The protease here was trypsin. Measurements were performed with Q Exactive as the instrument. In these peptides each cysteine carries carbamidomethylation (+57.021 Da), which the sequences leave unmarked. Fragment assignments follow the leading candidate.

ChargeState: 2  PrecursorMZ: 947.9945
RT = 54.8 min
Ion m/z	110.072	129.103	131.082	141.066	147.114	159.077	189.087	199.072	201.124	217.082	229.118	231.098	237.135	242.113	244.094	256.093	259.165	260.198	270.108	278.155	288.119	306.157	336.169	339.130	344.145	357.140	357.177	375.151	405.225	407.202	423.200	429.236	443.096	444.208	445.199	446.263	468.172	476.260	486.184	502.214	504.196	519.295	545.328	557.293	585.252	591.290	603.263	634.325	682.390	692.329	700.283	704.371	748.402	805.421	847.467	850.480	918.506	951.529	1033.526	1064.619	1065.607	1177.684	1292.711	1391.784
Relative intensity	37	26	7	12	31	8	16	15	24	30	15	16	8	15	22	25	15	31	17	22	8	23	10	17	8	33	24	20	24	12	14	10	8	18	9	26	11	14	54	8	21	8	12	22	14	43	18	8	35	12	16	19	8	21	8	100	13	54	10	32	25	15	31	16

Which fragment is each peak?
y1 +K (147.114), y2 +I (260.198), y4 +AD (446.263), y5 +V (545.328), y6 +H (682.390), y8 +PA (850.480), y9 +T (951.529), y9++ (476.260), y10 +L (1064.619), y11 +I (1177.684), y12 +D (1292.711), y13 +V (1391.784), b2 +DT (217.082), b4 +GT (375.151), b5 +E (504.196), b6 +V (603.263), y1-H2O (129.103), y4-NH3 (429.236), b2-H2O (199.072), b3-H2O (256.093), b4-H2O (357.140), b5-H2O (486.184), b6-H2O (585.252), b7-H2O (700.283), a2 (189.087), int(TG-CO) (131.082), int(TG-H2O) (141.066), int(TG) (159.077), int(EV-CO) (201.124), int(EV) (229.118), int(TE) (231.098), int(HV) (237.135), int(GTE-H2O) (270.108), int(GTE) (288.119), int(PAH) (306.157), int(EVD) (344.145), int(PAHV) (405.225), int(TPAH) (407.202), int(HVAD) (423.200), int(PAHVAD) (591.290), Imm-H (110.072)

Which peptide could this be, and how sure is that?
DTGTEVDILTPAHVADIK
Probability correct: 99%

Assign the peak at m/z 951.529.
m/z 951.529 represents y9, namely the last 9 residues (TPAHVADIK), charge 1+.

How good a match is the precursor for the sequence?
The error is +3.2 ppm relative to the theoretical m/z of 947.9915.